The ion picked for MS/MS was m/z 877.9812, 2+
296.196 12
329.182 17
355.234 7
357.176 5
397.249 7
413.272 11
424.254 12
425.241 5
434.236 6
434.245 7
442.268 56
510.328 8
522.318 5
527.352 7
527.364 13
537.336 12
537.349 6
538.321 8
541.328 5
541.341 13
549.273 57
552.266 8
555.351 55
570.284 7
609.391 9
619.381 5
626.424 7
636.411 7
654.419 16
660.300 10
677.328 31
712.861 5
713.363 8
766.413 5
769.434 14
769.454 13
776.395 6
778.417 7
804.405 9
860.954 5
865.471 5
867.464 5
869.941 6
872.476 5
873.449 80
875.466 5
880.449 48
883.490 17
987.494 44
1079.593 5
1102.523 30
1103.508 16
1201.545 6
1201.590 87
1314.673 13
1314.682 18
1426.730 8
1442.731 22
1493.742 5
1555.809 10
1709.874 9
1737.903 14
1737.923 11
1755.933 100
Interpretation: LSLQIVDNPVQNGMVK, probability 0.90
Formula: C76H131N21O24S
Monoisotopic mass: 1753.9397 Da
Precursor mass error: +4.7 ppm
Share of listed intensity explained: 25%
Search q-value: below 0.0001
Precursor neutral mass: 1753.948 Da
Order not shown by the fragments: L1-Q4, P9-N12, G13-K16
Fragment assignments:
* 296.196 = b3-H2O
* 329.182 = internal SLQ
* 355.234 = internal LQI
* 424.254 = b4-H2O
* 425.241 = b4-NH3
* 434.245 = y4
* 442.268 = b4
* 537.336 = b5-H2O
* 538.321 = b5-NH3
* 555.351 = b5
* 626.424 = a6
* 636.411 = b6-H2O
* 654.419 = b6
* 712.861 = y13-NH3 2+
* 769.454 = b7
* 865.471 = b8-H2O
* 872.476 = y8
* 883.490 = b8

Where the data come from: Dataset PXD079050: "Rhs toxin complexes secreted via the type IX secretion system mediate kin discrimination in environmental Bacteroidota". The sample analysed here came from Chryseobacterium nematophagum. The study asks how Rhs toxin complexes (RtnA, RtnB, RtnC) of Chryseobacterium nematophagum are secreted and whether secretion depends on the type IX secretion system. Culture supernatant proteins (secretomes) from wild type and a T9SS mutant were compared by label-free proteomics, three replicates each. Experimental condition: material: culture supernatant (secreted proteins); genotype: wild type; time: overnight culture; extract: TCA precipitation. The protein sample was treated with trypsin for digestion. Acquired on timsTOF HT.